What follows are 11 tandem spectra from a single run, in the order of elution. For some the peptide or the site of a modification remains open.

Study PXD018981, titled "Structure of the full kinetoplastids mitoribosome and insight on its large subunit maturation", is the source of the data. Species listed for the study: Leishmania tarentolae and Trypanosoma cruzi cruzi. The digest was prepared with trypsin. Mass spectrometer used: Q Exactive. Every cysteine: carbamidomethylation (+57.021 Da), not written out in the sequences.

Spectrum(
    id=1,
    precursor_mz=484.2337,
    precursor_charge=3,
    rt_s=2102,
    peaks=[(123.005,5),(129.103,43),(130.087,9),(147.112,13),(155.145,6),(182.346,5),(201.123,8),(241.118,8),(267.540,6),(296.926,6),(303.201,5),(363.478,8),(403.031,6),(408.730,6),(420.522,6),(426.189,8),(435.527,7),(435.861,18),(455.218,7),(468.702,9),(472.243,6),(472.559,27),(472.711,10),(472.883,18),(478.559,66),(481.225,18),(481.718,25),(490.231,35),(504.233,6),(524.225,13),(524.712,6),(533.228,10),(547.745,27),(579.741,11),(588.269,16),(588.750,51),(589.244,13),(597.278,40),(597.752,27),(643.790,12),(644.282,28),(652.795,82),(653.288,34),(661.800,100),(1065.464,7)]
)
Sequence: no peptide assigned

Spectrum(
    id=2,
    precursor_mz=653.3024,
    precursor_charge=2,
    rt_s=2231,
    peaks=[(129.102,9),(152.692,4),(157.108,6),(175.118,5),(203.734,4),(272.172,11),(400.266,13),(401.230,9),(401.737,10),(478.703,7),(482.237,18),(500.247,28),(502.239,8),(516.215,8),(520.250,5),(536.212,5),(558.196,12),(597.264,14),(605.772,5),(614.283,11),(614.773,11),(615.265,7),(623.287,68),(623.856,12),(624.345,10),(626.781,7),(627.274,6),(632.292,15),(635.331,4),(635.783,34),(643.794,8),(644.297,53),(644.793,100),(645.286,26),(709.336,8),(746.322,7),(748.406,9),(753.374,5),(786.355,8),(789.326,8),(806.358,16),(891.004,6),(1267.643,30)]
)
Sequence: no reliable match

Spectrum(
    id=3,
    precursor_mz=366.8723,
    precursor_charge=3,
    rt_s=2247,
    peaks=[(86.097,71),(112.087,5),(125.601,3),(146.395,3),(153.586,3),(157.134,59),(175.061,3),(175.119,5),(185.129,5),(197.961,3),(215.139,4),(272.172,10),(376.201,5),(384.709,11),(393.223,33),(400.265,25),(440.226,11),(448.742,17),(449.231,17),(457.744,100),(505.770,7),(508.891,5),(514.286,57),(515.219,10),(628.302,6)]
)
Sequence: none found

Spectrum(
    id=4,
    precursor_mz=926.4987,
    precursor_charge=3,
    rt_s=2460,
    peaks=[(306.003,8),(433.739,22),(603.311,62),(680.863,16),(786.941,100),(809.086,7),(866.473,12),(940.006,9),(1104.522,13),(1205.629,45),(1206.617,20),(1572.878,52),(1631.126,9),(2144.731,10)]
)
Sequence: FVRSLRAM(ox)PALNSLTIAEMEVVASR
Chance of being right: 50%
Peaks accounted for: 603.311: y11 2+, 786.941: b14 2+, 1205.629: y11, 1572.878: b14

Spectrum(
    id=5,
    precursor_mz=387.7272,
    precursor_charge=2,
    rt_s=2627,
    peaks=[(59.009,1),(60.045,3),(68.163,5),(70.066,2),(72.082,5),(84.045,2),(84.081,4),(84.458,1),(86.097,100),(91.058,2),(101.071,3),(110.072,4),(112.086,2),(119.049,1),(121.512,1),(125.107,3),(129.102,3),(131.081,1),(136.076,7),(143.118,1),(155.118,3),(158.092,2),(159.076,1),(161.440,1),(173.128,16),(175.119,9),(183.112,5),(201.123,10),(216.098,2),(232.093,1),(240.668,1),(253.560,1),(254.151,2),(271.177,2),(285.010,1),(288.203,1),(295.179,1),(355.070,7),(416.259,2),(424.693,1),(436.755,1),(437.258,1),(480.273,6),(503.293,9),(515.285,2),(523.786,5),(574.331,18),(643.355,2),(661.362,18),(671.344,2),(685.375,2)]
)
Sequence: LSASQLR
Chance of being right: 95%
Calculated monoisotopic mass: 773.4396 Da
Peaks accounted for: 60.045: immonium S, 84.045: immonium Q-NH3, 86.097: immonium L/I, 101.071: immonium Q, 112.086: immonium R-NH3, 131.081: int(SA-CO), 158.092: y1-NH3, 159.076: int(SA), 173.128: a2, 175.119: y1, 183.112: b2-H2O, 201.123: b2, 216.098: int(SQ), 254.151: b3-H2O, 271.177: y2-NH3, 288.203: y2, 416.259: y3, 503.293: y4, 574.331: y5, 643.355: y6-H2O, 661.362: y6

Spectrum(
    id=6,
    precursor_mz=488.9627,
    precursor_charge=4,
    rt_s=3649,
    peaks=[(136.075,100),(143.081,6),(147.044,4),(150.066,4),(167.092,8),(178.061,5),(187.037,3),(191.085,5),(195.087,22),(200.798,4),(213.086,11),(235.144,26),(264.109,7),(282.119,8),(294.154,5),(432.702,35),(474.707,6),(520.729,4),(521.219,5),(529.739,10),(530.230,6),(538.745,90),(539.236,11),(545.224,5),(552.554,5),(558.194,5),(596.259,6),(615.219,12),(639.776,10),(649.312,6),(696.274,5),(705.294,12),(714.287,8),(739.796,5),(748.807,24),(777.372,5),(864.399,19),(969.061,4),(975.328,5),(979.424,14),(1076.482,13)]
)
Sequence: ATGSPAGEDSESSGAAGTDSAK
Chance of being right: 60%
Peaks accounted for: 432.702: y10 2+, 649.312: y7, 777.372: y9, 864.399: y10

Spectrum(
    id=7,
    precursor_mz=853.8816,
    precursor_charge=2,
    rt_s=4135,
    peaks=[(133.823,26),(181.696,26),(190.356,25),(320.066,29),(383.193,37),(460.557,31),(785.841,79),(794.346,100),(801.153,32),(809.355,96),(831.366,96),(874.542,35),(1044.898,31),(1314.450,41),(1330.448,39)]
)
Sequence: no confident match

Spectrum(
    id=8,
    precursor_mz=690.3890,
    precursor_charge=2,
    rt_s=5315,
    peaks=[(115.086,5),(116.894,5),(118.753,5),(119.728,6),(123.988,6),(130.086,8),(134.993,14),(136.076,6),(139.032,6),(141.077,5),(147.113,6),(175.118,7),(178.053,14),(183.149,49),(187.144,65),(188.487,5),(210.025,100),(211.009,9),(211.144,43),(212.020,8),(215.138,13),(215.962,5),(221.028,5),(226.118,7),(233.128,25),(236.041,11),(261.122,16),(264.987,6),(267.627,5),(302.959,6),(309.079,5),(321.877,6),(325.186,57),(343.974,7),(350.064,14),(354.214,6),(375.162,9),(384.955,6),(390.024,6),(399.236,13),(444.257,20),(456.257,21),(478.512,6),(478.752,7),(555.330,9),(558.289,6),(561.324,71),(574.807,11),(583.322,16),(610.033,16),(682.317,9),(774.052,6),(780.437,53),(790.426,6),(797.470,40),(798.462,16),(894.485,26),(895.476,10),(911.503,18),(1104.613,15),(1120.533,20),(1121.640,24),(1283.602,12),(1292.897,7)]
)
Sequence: unknown

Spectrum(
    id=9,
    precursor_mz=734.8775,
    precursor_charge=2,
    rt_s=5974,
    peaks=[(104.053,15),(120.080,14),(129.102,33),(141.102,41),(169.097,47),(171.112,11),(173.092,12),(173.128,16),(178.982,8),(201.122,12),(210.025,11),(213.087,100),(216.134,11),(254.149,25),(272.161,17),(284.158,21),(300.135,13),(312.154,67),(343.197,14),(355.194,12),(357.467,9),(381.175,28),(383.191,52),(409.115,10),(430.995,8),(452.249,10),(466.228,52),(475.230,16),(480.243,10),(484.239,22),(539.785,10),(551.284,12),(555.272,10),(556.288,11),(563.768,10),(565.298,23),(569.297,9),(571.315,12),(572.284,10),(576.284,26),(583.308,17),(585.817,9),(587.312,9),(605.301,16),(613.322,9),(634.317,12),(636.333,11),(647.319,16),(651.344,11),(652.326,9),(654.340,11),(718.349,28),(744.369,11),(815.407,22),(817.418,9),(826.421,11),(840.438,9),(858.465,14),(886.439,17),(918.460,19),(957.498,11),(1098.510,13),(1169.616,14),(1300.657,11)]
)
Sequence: unknown

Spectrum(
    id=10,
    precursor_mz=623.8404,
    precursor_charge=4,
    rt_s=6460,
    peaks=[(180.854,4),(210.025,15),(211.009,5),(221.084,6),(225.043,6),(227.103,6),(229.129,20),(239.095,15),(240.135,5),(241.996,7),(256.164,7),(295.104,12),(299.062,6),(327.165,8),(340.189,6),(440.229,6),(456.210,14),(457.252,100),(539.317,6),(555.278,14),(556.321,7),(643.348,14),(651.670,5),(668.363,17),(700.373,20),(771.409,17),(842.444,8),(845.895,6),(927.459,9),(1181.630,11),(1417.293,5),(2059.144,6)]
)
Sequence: no peptide assigned

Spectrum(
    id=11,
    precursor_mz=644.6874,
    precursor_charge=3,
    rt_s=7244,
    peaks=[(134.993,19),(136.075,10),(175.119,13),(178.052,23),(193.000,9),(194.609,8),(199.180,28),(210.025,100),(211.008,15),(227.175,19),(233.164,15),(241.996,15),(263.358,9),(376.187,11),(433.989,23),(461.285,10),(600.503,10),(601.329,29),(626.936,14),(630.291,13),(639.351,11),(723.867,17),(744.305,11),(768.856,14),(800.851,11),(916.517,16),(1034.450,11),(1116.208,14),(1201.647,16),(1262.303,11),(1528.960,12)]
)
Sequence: ILFLDEPTSGLDAVSAKR
Chance of being right: 90%
Calculated monoisotopic mass: 1931.0364 Da
Peaks accounted for: 175.119: y1, 199.180: a2, 227.175: b2, 376.187: int(FLD), 461.285: y4, 601.329: y12 2+, 916.517: y9, 1201.647: y12